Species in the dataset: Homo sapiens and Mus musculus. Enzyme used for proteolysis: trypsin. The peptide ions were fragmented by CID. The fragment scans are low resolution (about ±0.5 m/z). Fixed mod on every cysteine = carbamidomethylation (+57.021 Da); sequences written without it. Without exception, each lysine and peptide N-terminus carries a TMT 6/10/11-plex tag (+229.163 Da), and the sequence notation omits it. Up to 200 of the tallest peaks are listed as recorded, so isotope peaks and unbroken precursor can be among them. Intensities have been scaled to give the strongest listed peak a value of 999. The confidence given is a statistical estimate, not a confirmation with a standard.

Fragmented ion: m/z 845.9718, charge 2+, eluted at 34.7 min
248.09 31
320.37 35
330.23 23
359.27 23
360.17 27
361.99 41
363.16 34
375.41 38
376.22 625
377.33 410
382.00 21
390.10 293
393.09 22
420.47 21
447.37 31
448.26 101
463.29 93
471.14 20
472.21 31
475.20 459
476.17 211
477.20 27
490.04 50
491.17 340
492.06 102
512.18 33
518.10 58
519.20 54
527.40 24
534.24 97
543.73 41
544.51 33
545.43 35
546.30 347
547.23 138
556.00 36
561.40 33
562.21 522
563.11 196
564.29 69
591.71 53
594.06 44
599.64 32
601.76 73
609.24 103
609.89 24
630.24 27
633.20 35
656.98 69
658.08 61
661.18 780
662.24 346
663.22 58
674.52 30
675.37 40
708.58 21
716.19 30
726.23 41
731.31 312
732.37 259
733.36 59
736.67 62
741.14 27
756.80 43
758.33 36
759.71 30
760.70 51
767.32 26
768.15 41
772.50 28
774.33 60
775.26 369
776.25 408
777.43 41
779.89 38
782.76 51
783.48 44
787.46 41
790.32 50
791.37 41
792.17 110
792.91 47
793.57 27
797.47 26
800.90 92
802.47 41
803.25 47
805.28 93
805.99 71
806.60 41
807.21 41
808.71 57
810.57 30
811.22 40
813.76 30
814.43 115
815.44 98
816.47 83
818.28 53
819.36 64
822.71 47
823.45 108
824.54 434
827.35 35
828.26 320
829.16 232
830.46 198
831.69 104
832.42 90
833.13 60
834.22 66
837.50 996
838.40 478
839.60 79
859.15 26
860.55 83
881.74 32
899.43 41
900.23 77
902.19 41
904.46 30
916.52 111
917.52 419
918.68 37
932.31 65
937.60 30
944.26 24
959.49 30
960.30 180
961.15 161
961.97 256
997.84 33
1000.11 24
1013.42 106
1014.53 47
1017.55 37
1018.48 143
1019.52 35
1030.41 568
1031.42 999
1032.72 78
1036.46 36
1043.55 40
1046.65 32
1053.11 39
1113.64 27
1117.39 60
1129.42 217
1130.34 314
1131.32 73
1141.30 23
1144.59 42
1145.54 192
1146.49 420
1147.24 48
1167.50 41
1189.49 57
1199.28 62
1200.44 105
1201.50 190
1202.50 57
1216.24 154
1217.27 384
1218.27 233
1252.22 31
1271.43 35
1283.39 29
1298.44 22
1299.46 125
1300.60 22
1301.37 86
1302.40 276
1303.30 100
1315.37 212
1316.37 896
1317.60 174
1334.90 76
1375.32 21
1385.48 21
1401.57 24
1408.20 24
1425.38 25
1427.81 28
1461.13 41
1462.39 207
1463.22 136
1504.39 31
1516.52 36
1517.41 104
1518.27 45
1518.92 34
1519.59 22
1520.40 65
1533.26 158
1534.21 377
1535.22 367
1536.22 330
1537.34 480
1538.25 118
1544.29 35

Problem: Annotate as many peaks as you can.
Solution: 376.22 -> y1; 475.20 -> y2; 546.30 -> y3; 731.31 -> y5; 916.52 -> y7; 1030.41 -> y8; 1129.42 -> y9; 390.10 -> b1; 491.17 -> b2; 562.21 -> b3; 661.18 -> b4; 775.26 -> b5; 832.42 -> b6; 960.30 -> b7; 1145.54 -> b9; 899.43 -> y7-NH3; 1013.42 -> y8-NH3; 758.33 -> b5-NH3; 463.29 -> a2; 534.24 -> a3; 492.06 -> b2 M+1; 547.23 -> y3 M+1; 563.11 -> b3 M+1; 662.24 -> b4 M+1; 1014.53 -> y8-NH3 M+1

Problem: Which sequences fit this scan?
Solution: CTAVNGQGQAVK
How sure: confident, 99%